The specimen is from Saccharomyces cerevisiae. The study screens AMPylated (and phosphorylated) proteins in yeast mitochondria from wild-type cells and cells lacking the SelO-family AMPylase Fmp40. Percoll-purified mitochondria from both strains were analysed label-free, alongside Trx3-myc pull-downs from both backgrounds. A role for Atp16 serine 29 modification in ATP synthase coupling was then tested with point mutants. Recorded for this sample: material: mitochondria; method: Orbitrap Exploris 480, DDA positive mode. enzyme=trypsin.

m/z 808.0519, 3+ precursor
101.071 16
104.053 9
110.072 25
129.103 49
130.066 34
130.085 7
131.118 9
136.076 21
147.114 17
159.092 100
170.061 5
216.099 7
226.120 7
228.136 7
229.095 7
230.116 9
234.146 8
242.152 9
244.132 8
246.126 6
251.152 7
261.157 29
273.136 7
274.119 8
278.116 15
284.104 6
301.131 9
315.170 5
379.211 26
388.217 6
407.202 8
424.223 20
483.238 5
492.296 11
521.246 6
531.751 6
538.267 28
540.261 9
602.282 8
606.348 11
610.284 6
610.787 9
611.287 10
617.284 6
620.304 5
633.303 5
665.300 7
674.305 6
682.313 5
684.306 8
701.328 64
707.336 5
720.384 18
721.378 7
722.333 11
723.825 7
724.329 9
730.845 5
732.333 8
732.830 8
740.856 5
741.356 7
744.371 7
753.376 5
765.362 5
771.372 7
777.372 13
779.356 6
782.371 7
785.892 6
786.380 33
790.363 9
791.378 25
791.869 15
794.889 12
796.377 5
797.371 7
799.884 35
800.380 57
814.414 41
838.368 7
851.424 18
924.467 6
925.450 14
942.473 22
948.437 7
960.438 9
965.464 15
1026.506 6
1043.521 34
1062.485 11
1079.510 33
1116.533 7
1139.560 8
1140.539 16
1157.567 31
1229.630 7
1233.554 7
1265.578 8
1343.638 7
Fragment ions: 159.092 immonium W | 701.328 y5 | 129.103 y1-H2O | 814.414 y6 | 1043.521 y8 | 1079.510 b9 | 786.380 y12²⁺ | 1157.567 y9 | 261.157 y2 | 538.267 y4 | 379.211 b3 | 110.072 immonium H | 942.473 y7 | 136.076 immonium Y | 424.223 y3 | 851.424 b7 | 720.384 b6 | 147.114 y1 | 101.071 immonium Q | 1140.539 y9-NH3 | 278.116 int. YN | 965.464 b8 | 925.450 y7-NH3 | 777.372 y12-H2O²⁺ | 492.296 b4 | 1062.485 b9-NH3 | 230.116 int. TQ | 242.152 b2 | 104.053 immonium M | 540.261 b9²⁺ | 301.131 int. NW | 684.306 y5-NH3 | 732.830 b12-NH3²⁺ M+1 | 732.333 b12-NH3²⁺ | 1139.560 y9-H2O | 1265.578 b10 | 244.132 y2-NH3 | 273.136 int. NW-CO | 130.085 y1-NH3 | 216.099 int. NT | 741.356 b12²⁺ M+1 | 251.152 int. HL | 228.136 int. LN | 948.437 b8-NH3 | 1343.638 y10 | 229.095 int. NN | 521.246 y4-NH3 | 1026.506 y8-NH3 | 531.751 b9-NH3²⁺ | 740.856 b12²⁺ | 633.303 b10²⁺ | 483.238 b8²⁺
What it could be:
- LQHLNNMNNWNTQIYNYNK (prob. 0.99)
Mods: none; Elemental formula: C106H156N32O32S; Theoretical neutral mass: 2421.1284 Da; Error: +2.3 ppm; Source protein: Small ribosomal subunit protein uS3m (VAR1, P02381); Protein positions: 84-102; Species: Saccharomyces cerevisiae